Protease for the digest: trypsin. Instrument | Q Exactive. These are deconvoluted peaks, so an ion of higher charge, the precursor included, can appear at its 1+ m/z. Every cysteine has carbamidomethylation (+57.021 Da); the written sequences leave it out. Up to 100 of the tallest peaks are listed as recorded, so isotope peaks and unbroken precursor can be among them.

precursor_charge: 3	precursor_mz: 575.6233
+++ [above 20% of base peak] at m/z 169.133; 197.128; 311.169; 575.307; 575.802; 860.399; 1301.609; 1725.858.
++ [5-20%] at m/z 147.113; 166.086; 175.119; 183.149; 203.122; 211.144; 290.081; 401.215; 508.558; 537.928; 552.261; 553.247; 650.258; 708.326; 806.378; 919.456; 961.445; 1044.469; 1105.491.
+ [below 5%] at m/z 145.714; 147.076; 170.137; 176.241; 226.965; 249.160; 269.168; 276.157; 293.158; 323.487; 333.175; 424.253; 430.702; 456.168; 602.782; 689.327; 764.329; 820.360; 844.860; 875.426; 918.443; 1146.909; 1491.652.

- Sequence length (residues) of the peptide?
  Peptide length = 19 residues.

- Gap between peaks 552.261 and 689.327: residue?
  A residue mass of 137.059, that of histidine (H), matches the observed gap of 137.066.

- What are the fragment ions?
  1301.609 is y15, 311.169 is PVN internal, 1105.491 is y13, 211.144 is b2, 537.928 is y18(3+), 553.247 is y13(2+), 183.149 is a2, 147.113 is y1, 806.378 is y18(2+), 708.326 is y16(2+), 552.261 is y6, 961.445 is y11, 602.782 is y14(2+), 689.327 is y7, 424.253 is b4

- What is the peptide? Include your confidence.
  IPVNPVGSGGGTHSSSSGK
Conf.: very strong, 99%